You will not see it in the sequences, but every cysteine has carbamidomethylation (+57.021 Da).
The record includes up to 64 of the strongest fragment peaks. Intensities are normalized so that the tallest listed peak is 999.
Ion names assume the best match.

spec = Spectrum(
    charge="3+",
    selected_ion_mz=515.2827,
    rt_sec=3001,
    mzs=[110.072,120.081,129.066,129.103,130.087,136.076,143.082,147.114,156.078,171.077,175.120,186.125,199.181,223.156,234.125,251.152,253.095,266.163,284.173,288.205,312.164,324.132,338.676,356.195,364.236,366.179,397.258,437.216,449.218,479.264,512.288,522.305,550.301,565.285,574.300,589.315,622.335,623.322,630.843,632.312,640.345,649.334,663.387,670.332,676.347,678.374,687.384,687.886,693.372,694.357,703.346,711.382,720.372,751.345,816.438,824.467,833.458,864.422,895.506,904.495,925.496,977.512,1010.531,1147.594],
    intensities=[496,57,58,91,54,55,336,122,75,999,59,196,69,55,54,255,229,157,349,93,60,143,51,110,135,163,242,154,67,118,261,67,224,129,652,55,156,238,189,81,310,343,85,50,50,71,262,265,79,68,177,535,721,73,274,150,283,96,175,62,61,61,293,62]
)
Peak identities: 147.114 (y1 +K) | 284.173 (y2 +H) | 397.258 (y3 +L) | 512.288 (y4 +D) | 640.345 (y5 +Q) | 711.382 (y6 +A) | 356.195 (y6++) | 824.467 (y7 +L) | 895.506 (y8 +A) | 1010.531 (y9 +D) | 687.384 (y12++ +LLH) | 171.077 (b1 +[+42.0106]-Q) | 649.334 (b5) | 720.372 (b6 +A) | 833.458 (b7 +L) | 904.495 (b8 +A) | 574.300 (b10++ +QD) | 630.843 (b11++ +L) | 129.103 (y1-H2O) | 130.087 (y1-NH3) | 266.163 (y2-H2O) | 622.335 (y5-H2O) | 623.322 (y5-NH3) | 312.164 (y5-NH3++) | 693.372 (y6-H2O) | 694.357 (y6-NH3) | 678.374 (y12-H2O++) | 632.312 (b5-NH3) | 703.346 (b6-NH3) | 565.285 (b10-H2O++) | 143.082 (a1) | 223.156 (int. LH-CO) | 251.152 (int. LH) | 253.095 (int. HD) | 324.132 (int. HDA) | 364.236 (int. LLH) | 366.179 (int. LHD) | 437.216 (int. LHDA) | 479.264 (int. LLHD) | 110.072 (imm(H)) | 687.886 (y12++ iso1)
Peptide call: [+42.0106]-QLLHDALAQDLHK (0.99)
Elemental formula: C68H110N20O21
Calculated monoisotopic mass: 1542.8154 Da
Mass error: +7.0 ppm
Protein match: Aldehyde dehydrogenase family 3 member B1 (ALDH3B1, P43353)
Taxon: Homo sapiens

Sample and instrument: The sample is from Homo sapiens. The enzyme used for digestion was trypsin. MS2 fragmentation method: HCD.